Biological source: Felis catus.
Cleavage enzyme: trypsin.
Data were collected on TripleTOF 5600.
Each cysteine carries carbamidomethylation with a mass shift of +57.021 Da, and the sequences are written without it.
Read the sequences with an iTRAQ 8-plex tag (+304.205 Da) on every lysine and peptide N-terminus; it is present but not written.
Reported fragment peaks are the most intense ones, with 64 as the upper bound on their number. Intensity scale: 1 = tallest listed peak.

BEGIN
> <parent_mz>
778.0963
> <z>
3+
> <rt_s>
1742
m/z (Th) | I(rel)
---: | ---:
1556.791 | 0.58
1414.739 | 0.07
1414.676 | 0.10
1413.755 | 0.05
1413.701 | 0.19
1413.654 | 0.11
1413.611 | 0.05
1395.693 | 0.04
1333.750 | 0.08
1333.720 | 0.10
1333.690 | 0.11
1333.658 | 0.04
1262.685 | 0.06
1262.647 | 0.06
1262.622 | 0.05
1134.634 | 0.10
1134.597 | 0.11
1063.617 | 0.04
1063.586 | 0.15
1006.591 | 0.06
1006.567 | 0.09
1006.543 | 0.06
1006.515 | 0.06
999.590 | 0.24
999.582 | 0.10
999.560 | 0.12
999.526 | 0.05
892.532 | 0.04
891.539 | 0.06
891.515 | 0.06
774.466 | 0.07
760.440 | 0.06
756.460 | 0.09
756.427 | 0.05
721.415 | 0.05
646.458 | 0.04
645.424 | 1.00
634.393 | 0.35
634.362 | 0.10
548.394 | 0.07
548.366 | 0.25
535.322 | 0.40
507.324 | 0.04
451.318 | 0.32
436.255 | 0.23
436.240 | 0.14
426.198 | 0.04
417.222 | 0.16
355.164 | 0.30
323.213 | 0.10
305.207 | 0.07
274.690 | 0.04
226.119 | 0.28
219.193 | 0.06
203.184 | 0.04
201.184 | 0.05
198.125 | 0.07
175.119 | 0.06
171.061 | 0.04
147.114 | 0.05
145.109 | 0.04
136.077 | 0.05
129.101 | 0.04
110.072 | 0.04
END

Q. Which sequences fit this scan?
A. MVVSGLDGAQAPQEPPK 99%

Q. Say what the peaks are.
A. 198.125 -> internal PQ-CO, 226.119 -> internal PQ, 274.690 -> y2(2+), 323.213 -> y3(2+), 355.164 -> internal PQE, 426.198 -> internal APQE, 436.255 -> b1, 451.318 -> y1, 507.324 -> a2, 535.322 -> b2, 548.366 -> y2, 634.393 -> b3, 645.424 -> y3, 721.415 -> b4, 756.460 -> y4-H2O, 760.440 -> b5-H2O, 774.466 -> y4, 891.539 -> b6, 999.582 -> y6, 1006.543 -> b7, 1063.586 -> b8, 1134.597 -> b9, 1262.685 -> b10, 1333.720 -> b11, 1413.755 -> b12-NH3

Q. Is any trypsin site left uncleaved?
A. Count: 0.

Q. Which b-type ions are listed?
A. b1, b2, b3, b4, b6, b7, b8, b9, b10 and b11.

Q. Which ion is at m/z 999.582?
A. The ion y6 accounts for m/z 999.582: the last 6 residues (PQEPPK), charge 1+.